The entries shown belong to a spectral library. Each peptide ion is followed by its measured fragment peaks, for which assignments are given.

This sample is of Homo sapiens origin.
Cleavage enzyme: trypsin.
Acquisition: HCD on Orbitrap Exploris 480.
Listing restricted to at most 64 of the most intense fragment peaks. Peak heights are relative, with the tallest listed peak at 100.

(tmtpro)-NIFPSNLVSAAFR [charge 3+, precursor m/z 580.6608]
110.071/9.62%
116.071/3.49%
120.081/100.00% imm(F)
141.102/8.10%
152.057/3.26%
157.097/4.16% internal PS-28
158.093/6.19% y1-17
159.077/2.87% internal SA
159.092/4.43%
167.082/3.58% internal PS-18
169.097/7.86%
173.150/3.06%
175.119/26.98% y1
183.113/3.39%
183.149/3.16%
185.092/6.22% internal PS
200.139/4.50% internal NL-28
226.662/4.17%
226.670/4.47%
228.134/3.31% internal NL
230.114/3.26% internal SAA
230.170/19.67%
232.177/4.28%
233.180/7.32%
281.125/6.71% internal PSN-18
288.203/5.73%
298.140/4.59%
299.135/8.00% internal PSN
305.161/3.88% y2-17
305.214/25.92% whole tag
365.725/9.18%
388.287/16.20%
390.304/2.94%
391.262/4.07% a1
412.220/3.16% internal PSNL
418.299/6.38%
419.257/43.44% b1
433.272/6.37%
451.320/23.70%
461.304/4.73%
468.278/4.77%
475.319/4.59%
504.347/13.56% a2
505.331/4.85%
509.305/4.09%
532.342/40.03% b2
551.293/22.12% y5
562.352/14.31%
562.373/9.46%
563.355/25.12%
566.326/5.57%
617.272/3.03%
618.415/4.59%
633.390/3.79%
645.426/3.05%
650.361/14.45% y6
651.416/6.19% a3
679.411/23.06% b3
763.449/5.70% y7
845.487/3.10% b5-18
877.490/5.65% y8
964.521/6.00% y9
1061.575/12.81% y10
1712.901/3.25%
Confidence in the match: very high, 99%

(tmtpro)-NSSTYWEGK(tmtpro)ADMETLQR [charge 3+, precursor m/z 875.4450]
110.071/13.28%
115.087/13.51%
116.071/9.19%
120.081/12.74%
136.076/52.87% imm(Y)
141.102/22.43%
155.082/17.91%
158.092/11.60% y1-17
159.092/22.63% imm(W)
166.966/21.95%
175.119/85.80% y1
179.170/12.63%
226.664/8.60%
230.170/81.13%
233.181/28.70%
238.119/13.04%
256.129/14.87%
286.151/19.39% y2-17
303.178/9.78% y2
305.214/62.26% whole tag
307.140/8.96%
323.225/11.95%
388.289/21.67%
394.172/8.96%
419.258/30.47% b1
420.241/17.25%
436.254/9.09%
449.004/42.36%
451.320/40.35%
517.310/26.85% y4
551.280/15.31%
579.380/10.88%
593.322/13.24% b3
622.320/35.82%
665.361/10.46%
676.357/8.17% b4-18
693.356/87.16%
727.397/9.85%
777.391/100.00% y6
811.474/17.28%
829.438/12.10% a5
857.436/15.94% b5
892.418/16.57% y7
918.556/8.73%
924.474/8.38% b11^2
941.591/8.06%
963.455/12.60% y8
1043.509/8.66% b6
1053.629/10.55%
1054.631/17.08%
1135.554/14.13%
1172.557/12.82% b7
1226.602/9.11%
1233.106/19.05%
1235.106/17.67%
1258.512/9.28%
1291.646/8.17%
1292.651/10.93%
1452.782/16.21% y10
1768.920/8.44%
1838.117/9.03%
2312.073/8.17%
2386.503/9.66%
2468.937/13.24%
Confidence in the match: very high, 99%

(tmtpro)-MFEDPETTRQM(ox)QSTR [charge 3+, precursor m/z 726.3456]
110.071/3.81%
112.087/4.06% imm(R-17)
113.071/2.00%
115.087/2.84%
116.071/4.06%
120.069/2.94%
120.081/7.18% imm(F)
136.076/7.06%
158.093/5.30% y1-17
175.119/22.83% y1
199.108/7.28%
227.103/6.83%
230.170/8.78%
233.180/4.30%
259.140/4.50% y2-17
276.167/4.21% y2
305.215/9.60% whole tag
328.150/2.51% internal PET
348.257/2.25%
363.198/4.79% y3
371.167/2.35%
376.251/3.40%
388.288/2.70%
408.260/3.27% a1
436.255/10.97% b1
451.319/2.86%
474.230/3.07% y4-17
480.255/2.48%
491.257/4.01% y4
530.778/7.79%
574.293/6.16% y5-64
583.323/4.81% b2
585.298/2.87% internal PETTR
601.300/16.98%
608.306/2.48%
621.812/6.73%
626.309/3.22%
627.352/2.52%
634.821/6.83%
635.314/8.84%
643.826/100.00% y11-64^2
668.313/3.24%
675.825/9.83% y11^2
685.365/3.45%
702.353/6.51% y6-64
705.014/3.24% prec-64^3
712.367/5.96% b3
826.389/1.99%
827.392/32.30% b4
841.427/2.94%
934.425/1.95%
937.432/2.38%
942.482/4.42%
970.951/2.75%
976.450/2.31%
976.951/7.29%
978.956/6.07%
1043.522/7.48%
1068.512/2.23%
1130.543/3.69%
1172.566/3.65%
1226.611/2.08%
1269.620/9.63%
1384.648/1.94%
Confidence in the match: very high, 99%

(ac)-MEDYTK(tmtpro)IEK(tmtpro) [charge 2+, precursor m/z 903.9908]
110.071/26.01%
112.087/12.85%
115.087/10.26%
120.081/14.54%
136.076/30.45% imm(Y)
146.064/8.00% a1
155.082/9.53%
158.093/11.96%
169.061/9.48%
169.097/6.50%
173.150/7.94%
174.058/12.96% b1
175.119/59.20%
179.170/8.38%
186.088/25.54%
201.123/8.29%
226.119/8.87%
226.666/11.16%
230.170/70.52%
232.177/17.13%
233.180/32.64%
240.134/7.06%
245.077/18.50%
248.193/8.24%
285.156/46.63%
303.101/8.61% b2
305.215/76.32% whole tag
323.225/11.65%
333.188/8.33%
358.208/6.90%
388.288/49.58%
392.246/15.06%
398.239/7.83%
418.128/17.72% b3
419.257/15.77%
451.320/41.86% y1
461.303/7.87%
489.249/10.57%
507.252/8.41%
523.288/8.33%
532.340/11.81%
548.374/10.70%
580.362/27.43% y2
581.189/7.05% b4
608.377/12.51%
636.370/11.01%
676.434/7.95%
693.444/19.08% y3
697.421/6.32%
699.376/8.27%
705.862/7.39%
717.389/100.00%
717.439/8.35%
719.420/6.37%
1114.544/25.71% b6
1227.630/14.14% b7
1229.725/7.92%
1274.675/11.55%
1356.669/7.81% b8
1633.859/10.79%
1644.874/12.36%
1645.873/27.26%
1648.882/16.92%
1650.884/26.72%
Confidence in the match: very high, 99%

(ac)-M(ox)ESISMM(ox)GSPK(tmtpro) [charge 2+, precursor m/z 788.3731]
110.071/7.70%
136.076/5.19%
143.082/2.07%
148.043/1.98%
159.092/9.07%
162.059/4.37% a1
171.076/4.98%
171.113/6.93%
173.129/2.95% internal SI-28
175.119/6.62%
187.071/2.50%
189.087/4.34% internal ES-28
190.053/100.00% b1
191.085/2.07%
198.058/2.79%
199.072/6.53% internal ES-18
201.123/3.73% internal SI
205.064/7.25% internal M(ox)G
217.082/2.96% internal ES
230.170/13.17%
232.177/2.31%
233.180/5.71%
255.098/8.04% b2-64
266.150/2.41%
270.144/2.22% internal SIS-18
279.083/2.25% internal MM(ox)
284.161/2.79%
288.156/3.24% internal SIS
292.096/3.15% internal M(ox)GS
300.155/6.56%
305.215/13.46% whole tag
312.156/3.85%
319.096/20.39% b2
323.225/2.21%
324.119/5.87%
342.130/4.13% b3-64
360.122/1.97%
360.958/4.46%
370.108/2.64%
378.133/6.06% a3
381.177/5.25%
388.117/34.84% b3-18
388.288/7.98%
399.187/7.45%
406.128/17.71% b3
451.320/14.45% y1
473.207/2.81%
501.201/9.51% b4-18
519.213/2.11% b4
524.237/2.27%
547.370/4.38%
548.373/79.54% y2
570.223/2.08%
588.234/5.97% b5-18
606.243/3.78% b5
635.405/7.22% y3
674.414/3.38% y4-18
692.426/18.16% y4
775.463/10.91% y5-64
839.464/3.70% y5
906.505/5.65% y6-64
975.521/2.13%
993.536/9.67% y7-64
1057.535/3.06% y7
Confidence in the match: high, 95%